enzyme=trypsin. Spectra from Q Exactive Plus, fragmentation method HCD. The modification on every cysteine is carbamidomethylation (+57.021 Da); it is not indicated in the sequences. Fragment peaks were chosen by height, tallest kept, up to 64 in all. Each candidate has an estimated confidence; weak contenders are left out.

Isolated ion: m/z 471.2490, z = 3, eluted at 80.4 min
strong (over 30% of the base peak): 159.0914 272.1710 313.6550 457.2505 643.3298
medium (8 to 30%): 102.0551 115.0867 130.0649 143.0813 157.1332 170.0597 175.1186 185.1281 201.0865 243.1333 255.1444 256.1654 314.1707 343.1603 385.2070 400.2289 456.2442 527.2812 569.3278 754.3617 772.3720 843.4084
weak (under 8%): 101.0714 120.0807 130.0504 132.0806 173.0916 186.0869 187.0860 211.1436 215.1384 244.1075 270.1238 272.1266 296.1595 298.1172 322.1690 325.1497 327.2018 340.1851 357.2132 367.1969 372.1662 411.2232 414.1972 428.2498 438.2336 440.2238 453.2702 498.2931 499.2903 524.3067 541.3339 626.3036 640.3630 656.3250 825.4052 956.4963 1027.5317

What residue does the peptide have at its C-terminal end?
Arginine, i.e. R.

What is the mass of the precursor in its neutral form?
1410.725 Da, the result of (m/z minus 1.00728) times 3.

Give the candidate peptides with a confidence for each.
AAIEALAEWGQPR
Confidence in the match: 0.99

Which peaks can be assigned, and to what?
101.07 (Imm-Q), 102.06 (Imm-E), 115.09 (a2), 143.08 (b2), 157.13 (internal AI-28), 159.09 (Imm-W), 173.09 (internal EA-28), 175.12 (y1), 185.13 (internal AI), 186.09 (internal GQ), 201.09 (internal EA), 215.14 (internal IE-28), 243.13 (internal IE), 244.11 (internal WG), 255.14 (y2-17), 256.17 (b3), 272.17 (y2), 296.16 (internal AIE-18), 313.66 (y5-17^2), 314.17 (internal AIE), 322.17 (y5^2), 357.21 (a4), 367.20 (b4-18), 372.17 (internal WGQ), 385.21 (b4), 400.23 (y3), 428.25 (a5), 438.23 (b5-18), 440.22 (y4-17), 456.24 (b5), 457.25 (y4), 541.33 (a6), 569.33 (b6), 626.30 (y5-17), 640.36 (b7), 643.33 (y5), 754.36 (y6-18), 772.37 (y6), 825.41 (y7-18), 843.41 (y7), 956.50 (y8), 1027.53 (y9)

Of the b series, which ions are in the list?
b2, b3, b4, b5, b6 and b7.

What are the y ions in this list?
y1, y2, y3, y4, y5, y6, y7, y8 and y9.

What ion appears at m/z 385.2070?
The annotation at m/z 385.2070 is b4, which stands for the first 4 residues (AAIE), charge 1+.